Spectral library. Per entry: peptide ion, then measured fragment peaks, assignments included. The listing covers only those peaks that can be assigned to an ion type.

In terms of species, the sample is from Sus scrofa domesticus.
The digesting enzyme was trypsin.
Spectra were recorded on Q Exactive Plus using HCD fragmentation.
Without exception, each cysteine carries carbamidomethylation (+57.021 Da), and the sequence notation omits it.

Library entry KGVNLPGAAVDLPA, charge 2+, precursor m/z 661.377
[
171.112=27 [int AV]
186.123=20 [b2]
187.107=1000 [y2]
211.144=19 [int LP]
215.103=32 [int VD]
271.139=21 [int GVN]
286.139=30 [int AVD]
300.192=47 [y3]
369.218=30 [b8++]
382.208=22 [b4-NH3]
404.737=37 [b9++]
484.323=28 [a5]
495.292=24 [b5-NH3]
511.251=64 [int PGAAVD]
512.319=95 [b5]
666.394=21 [b7]
737.429=67 [b8]
808.464=150 [b9]
907.534=36 [b10]
1022.561=264 [b11]
1107.644=50 [a12]
1117.631=32 [b12-H2O]
1135.646=229 [b12]
]
How sure: 0.99